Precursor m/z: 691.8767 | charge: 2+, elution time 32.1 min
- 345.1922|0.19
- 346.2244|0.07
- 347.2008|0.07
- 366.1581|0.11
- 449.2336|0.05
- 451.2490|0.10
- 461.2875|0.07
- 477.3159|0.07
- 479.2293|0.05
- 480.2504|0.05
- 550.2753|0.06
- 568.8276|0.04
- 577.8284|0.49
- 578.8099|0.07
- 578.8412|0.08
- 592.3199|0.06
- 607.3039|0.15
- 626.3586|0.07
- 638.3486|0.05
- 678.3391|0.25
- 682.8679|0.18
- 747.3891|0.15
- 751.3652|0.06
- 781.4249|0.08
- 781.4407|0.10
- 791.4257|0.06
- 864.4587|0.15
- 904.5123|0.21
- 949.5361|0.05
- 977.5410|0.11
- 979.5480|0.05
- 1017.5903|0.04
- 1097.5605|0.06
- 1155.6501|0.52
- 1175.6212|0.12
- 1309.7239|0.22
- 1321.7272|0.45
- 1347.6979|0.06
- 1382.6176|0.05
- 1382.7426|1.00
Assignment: MPHLLIAGTTGSGK
How sure: high, 99%
Not ruled out: none close
PTMs: none | Molecular formula: C60H103N17O18S | Monoisotopic mass: 1381.7388 Da | Cleavages seen: 9 of 13 | Protein: DNA translocase FtsK (ftsK, Q9A262) | Protein positions: 466-479 | Taxon: Caulobacter vibrioides | Precursor neutral mass: 1381.739 Da
Annotated peaks:
- 345.1922|0.19 unknown
- 346.2244|0.07 unknown
- 347.2008|0.07 unknown
- 366.1581|0.11 b3
- 449.2336|0.05 y5
- 451.2490|0.10 unknown
- 461.2875|0.07 internal-PHLL
- 477.3159|0.07 internal-HLLI
- 479.2293|0.05 unknown
- 480.2504|0.05 unknown
- 550.2753|0.06 y6
- 568.8276|0.04 y12-H2O²⁺
- 577.8284|0.49 y12²⁺
- 578.8099|0.07 unknown
- 578.8412|0.08 unknown
- 592.3199|0.06 b5
- 607.3039|0.15 y7
- 626.3586|0.07 y13²⁺
- 638.3486|0.05 unknown
- 678.3391|0.25 y8
- 682.8679|0.18 p-H2O²⁺
- 747.3891|0.15 unknown
- 751.3652|0.06 unknown
- 781.4249|0.08 unknown
- 781.4407|0.10 unknown
- 791.4257|0.06 y9
- 864.4587|0.15 unknown
- 904.5123|0.21 y10
- 949.5361|0.05 unknown
- 977.5410|0.11 unknown
- 979.5480|0.05 unknown
- 1017.5903|0.04 y11
- 1097.5605|0.06 unknown
- 1155.6501|0.52 unknown
- 1175.6212|0.12 unknown
- 1309.7239|0.22 unknown
- 1321.7272|0.45 unknown
- 1347.6979|0.06 unknown
- 1382.6176|0.05 unknown
- 1382.7426|1.00 p

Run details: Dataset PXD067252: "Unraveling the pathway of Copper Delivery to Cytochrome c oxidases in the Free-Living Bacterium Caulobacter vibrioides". This sample is of Caulobacter vibrioides NA1000 origin. The sample: strain: NA1000; material: whole cells. For digestion, trypsin was used. MS used: timsTOF Pro.